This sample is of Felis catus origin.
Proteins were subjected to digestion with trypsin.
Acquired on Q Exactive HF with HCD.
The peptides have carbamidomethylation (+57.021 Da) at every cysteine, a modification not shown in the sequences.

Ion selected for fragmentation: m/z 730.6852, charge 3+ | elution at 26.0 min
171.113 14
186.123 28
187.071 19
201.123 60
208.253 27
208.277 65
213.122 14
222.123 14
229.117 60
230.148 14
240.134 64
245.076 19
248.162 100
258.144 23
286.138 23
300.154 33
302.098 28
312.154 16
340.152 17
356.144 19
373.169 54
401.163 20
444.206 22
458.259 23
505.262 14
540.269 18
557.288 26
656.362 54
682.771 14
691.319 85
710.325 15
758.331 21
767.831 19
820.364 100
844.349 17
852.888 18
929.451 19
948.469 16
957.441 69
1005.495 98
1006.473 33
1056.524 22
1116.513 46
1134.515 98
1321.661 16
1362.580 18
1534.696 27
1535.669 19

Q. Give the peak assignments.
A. y2 = 248.162, y4 = 505.262, y6 = 691.319, y7 = 820.364, y8 = 948.469, y9 = 1005.495, y10 = 1134.515, y13(2+) = 710.325, y14 = 1534.696, y16(2+) = 852.888, b2 = 258.144, b3 = 373.169, b5 = 557.288, b6 = 656.362, b9 = 957.441, b10 = 1056.524, y10-H2O = 1116.513, b2-H2O = 240.134, b3-NH3 = 356.144, b5-NH3 = 540.269, a2 = 230.148, a9 = 929.451, AV internal = 171.113, GK internal = 186.123, GE internal = 187.071, DI-CO internal = 201.123, DI internal = 229.117, ED internal = 245.076, AVN(deam) internal = 286.138, DIA internal = 300.154, N(deam)GE internal = 302.098, VN(deam)GE internal = 401.163, EGKE internal = 444.206

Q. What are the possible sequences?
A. KEDIAVN(deam)GEVEGKEGEQETK - 98%

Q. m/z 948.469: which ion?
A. Identity of m/z 948.469: y8 - the last 8 residues (KEGEQETK), charge 1+.

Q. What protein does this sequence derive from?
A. Neurofilament medium polypeptide (NEFM, A0ABI7YX24), residues 743 to 762.

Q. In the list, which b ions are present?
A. b2, b3, b5, b6, b9 and b10.

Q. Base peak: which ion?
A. m/z: 820.364 | Ion: y7 | Description: the last 7 residues (EGEQETK), charge 1+